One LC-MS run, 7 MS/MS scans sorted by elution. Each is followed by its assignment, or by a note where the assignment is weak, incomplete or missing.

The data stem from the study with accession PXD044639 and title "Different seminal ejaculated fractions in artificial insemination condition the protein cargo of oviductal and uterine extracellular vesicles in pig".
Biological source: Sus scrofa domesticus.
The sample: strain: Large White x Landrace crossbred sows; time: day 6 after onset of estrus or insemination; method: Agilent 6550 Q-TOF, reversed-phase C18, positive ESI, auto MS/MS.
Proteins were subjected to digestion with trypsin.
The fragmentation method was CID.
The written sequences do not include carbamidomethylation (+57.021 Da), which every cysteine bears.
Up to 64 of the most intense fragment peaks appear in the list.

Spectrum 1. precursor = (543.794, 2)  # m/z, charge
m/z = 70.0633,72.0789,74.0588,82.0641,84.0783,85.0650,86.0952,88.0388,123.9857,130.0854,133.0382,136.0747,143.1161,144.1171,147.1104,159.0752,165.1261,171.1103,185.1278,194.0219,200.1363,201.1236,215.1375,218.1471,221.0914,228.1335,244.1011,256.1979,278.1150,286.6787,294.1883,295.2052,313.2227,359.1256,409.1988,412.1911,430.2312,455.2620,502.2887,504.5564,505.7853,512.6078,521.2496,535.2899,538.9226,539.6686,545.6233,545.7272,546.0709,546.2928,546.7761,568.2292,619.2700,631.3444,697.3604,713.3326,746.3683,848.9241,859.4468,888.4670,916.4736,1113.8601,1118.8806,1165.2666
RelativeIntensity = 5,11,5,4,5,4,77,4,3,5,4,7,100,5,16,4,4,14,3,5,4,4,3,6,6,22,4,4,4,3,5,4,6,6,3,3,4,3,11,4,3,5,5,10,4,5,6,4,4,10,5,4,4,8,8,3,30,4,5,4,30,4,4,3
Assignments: y1 at 147.1104, y2 at 218.1471, y5 at 502.2887, y6 at 631.3444, y7 at 746.3683, y8 at 859.4468, y8^2 at 430.2312, y9 at 916.4736, b2 at 171.1103, b3 at 228.1335, y1-NH3 at 130.0854, y2-NH3 at 201.1236, y3-H2O at 313.2227, a2 at 143.1161, a3 at 200.1363, precursor-NH3^2 at 535.2899, int LA at 185.1278, Imm-L/I at 86.0952, Imm-D at 88.0388
Ranking:
1) GLGLDENGLAK | 0.99
Chemical formula: C46H79N13O17
Monoisotopic mass: 1085.5717 Da
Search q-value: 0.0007

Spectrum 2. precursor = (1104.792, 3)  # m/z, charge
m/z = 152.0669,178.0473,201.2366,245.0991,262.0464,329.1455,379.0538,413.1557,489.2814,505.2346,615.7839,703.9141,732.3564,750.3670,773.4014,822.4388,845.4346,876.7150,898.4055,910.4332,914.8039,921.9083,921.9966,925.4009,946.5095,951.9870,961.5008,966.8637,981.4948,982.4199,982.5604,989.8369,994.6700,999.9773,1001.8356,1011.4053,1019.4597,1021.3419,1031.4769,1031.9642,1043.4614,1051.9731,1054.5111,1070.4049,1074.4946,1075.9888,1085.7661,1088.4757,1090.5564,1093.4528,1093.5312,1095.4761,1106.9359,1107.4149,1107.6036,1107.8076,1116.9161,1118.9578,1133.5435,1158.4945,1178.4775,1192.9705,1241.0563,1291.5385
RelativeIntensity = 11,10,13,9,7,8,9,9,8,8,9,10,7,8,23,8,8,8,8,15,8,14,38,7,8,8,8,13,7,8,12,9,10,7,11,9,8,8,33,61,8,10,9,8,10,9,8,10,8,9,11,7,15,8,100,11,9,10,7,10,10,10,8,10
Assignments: y4 at 489.2814, y18^2 at 1019.4597
Ranking:
1) DEGCRNPGFQNDEICVESQNTSGNDNSLR | 0.60

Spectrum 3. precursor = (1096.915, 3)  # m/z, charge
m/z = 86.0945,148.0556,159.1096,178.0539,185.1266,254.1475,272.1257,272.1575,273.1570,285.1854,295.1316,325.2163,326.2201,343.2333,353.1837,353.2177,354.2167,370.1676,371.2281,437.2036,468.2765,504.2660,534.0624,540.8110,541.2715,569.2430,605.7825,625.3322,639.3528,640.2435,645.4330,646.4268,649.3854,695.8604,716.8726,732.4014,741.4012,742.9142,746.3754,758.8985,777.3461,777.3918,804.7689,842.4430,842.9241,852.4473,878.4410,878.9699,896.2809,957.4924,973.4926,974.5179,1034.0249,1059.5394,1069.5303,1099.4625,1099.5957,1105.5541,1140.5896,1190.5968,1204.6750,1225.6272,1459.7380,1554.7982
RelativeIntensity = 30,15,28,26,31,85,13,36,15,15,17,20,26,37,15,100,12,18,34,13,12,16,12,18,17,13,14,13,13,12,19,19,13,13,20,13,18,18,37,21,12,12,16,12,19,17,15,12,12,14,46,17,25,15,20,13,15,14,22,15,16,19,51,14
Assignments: y17^2 at 842.4430, y22^2 at 1034.0249, y23^2 at 1069.5303, y25^2 at 1140.5896, y27^2 at 1225.6272, y33^2 at 1459.7380, b2 at 185.1266, b3 at 272.1575, b4 at 371.2281, b5 at 468.2765, y8-NH3 at 973.4926, b3-H2O at 254.1475, b4-H2O at 353.2177, b15-H2O at 1204.6750, a4 at 343.2333, int PSGGA at 370.1676, Imm-L/I at 86.0945
Ranking:
1) LASVPSGGAVAVAAAPGSAAPAAGSAPAAAEEKKEEK | 0.90
Chemical formula: C141H234N40O50
Monoisotopic mass: 3287.6997 Da
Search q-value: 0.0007

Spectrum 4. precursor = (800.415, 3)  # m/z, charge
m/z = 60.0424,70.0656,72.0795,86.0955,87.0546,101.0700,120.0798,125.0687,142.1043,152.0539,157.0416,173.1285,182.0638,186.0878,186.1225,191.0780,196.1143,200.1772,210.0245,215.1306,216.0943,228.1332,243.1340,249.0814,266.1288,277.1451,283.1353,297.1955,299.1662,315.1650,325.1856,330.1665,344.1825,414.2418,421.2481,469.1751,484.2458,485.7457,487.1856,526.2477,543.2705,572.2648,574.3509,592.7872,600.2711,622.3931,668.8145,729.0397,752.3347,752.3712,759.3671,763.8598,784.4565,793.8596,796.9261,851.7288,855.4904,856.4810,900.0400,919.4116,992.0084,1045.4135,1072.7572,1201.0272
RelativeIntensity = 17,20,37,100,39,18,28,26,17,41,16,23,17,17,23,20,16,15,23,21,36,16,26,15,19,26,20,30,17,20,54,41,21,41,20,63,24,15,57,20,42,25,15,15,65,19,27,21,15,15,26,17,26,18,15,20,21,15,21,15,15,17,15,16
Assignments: y7 at 784.4565, y8 at 855.4904, b3 at 315.1650, b4 at 414.2418, b5 at 543.2705, y2-NH3 at 243.1340, y3-NH3 at 330.1665, b5-NH3 at 526.2477, a2 at 173.1285, int PNI at 325.1856, Imm-P at 70.0656, Imm-V at 72.0795, Imm-L/I at 86.0955, Imm-N at 87.0546, Imm-Q at 101.0700
Ranking:
1) SLNVEPDGTGLTCSLAPNIISQL | 0.60

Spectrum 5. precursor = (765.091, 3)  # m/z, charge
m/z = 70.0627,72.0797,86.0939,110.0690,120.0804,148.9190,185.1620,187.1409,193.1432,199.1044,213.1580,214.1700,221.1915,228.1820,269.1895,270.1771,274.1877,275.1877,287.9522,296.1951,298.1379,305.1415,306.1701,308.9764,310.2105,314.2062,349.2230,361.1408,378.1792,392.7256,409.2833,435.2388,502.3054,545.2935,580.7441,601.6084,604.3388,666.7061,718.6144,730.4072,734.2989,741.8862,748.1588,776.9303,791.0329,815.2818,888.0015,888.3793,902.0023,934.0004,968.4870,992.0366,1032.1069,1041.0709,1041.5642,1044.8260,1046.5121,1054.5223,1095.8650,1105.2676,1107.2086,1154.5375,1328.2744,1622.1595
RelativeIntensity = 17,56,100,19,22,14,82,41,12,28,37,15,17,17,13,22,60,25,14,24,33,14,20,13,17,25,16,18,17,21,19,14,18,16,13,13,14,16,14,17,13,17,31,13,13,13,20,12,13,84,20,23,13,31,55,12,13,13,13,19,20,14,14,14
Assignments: y2 at 274.1877, y4 at 502.3054, y6 at 730.4072, y16^2 at 934.0004, y18^2 at 1041.0709, b2 at 213.1580, b3 at 314.2062, y13-NH3^2 at 776.9303, b3-H2O at 296.1951, b4-H2O at 409.2833, a2 at 185.1620, int PEA at 298.1379, Imm-P at 70.0627, Imm-V at 72.0797, Imm-L/I at 86.0939, Imm-H at 110.0690, Imm-F at 120.0804, y18^2 isotope at 1041.5642
Ranking:
1) LVTLPEAVHFLTEIEVLDVR | 0.90
Chemical formula: C106H173N25O31
Monoisotopic mass: 2292.2729 Da
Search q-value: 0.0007

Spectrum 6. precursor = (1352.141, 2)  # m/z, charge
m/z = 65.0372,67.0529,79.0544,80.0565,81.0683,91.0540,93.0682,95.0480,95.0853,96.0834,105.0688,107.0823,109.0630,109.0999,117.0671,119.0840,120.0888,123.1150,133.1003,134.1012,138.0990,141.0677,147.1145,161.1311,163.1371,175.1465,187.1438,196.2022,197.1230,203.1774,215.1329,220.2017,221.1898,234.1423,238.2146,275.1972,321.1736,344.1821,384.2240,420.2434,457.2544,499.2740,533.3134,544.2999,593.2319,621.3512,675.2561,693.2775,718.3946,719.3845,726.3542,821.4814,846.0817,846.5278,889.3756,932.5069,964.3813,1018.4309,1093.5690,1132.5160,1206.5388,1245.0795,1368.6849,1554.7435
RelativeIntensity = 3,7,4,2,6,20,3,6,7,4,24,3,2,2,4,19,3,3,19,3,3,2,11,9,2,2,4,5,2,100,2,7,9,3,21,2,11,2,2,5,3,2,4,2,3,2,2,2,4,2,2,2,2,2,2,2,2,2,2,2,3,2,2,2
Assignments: y1 at 147.1145, y2 at 234.1423, y3 at 321.1736, y4 at 420.2434, y12 at 1368.6849, y14 at 1554.7435, y22^2 at 1245.0795, b3 at 344.1821, b5 at 544.2999, b8 at 889.3756, b11 at 1206.5388, b9-H2O at 1018.4309, a2 at 187.1438
Ranking:
1) TIELSDDDFLGEFECTLGQIVSSK | 0.90
Chemical formula: C117H183N27O44S
Monoisotopic mass: 2702.2633 Da
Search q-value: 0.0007

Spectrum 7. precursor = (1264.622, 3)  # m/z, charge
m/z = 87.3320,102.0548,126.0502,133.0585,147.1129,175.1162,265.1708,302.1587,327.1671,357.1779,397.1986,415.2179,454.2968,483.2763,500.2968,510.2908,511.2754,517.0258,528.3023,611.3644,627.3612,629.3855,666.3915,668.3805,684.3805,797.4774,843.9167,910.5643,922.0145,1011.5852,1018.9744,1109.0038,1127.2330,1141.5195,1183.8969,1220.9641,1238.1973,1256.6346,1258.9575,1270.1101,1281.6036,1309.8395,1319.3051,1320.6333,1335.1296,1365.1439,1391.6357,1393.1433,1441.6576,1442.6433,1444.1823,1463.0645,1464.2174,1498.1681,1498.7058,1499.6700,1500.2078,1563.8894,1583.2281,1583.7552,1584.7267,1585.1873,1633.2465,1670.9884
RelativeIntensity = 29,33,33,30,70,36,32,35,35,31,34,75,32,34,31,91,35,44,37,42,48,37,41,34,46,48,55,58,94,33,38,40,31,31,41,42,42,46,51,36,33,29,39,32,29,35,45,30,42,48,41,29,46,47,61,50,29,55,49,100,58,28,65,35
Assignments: y1 at 175.1162, y25^2 at 1441.6576, y26^2 at 1498.1681, y28^2 at 1583.2281, b4 at 415.2179, b5 at 528.3023, b6 at 627.3612, b7 at 684.3805, b8 at 797.4774, b9 at 910.5643, b10 at 1011.5852, b4-H2O at 397.1986, b5-H2O at 510.2908, b7-H2O at 666.3915, precursor-NH3^3 at 1258.9575, Imm-E at 102.0548
Ranking:
1) AIETLVGLLTDQPEEVLVNVVGALGECCQEHENR | 0.60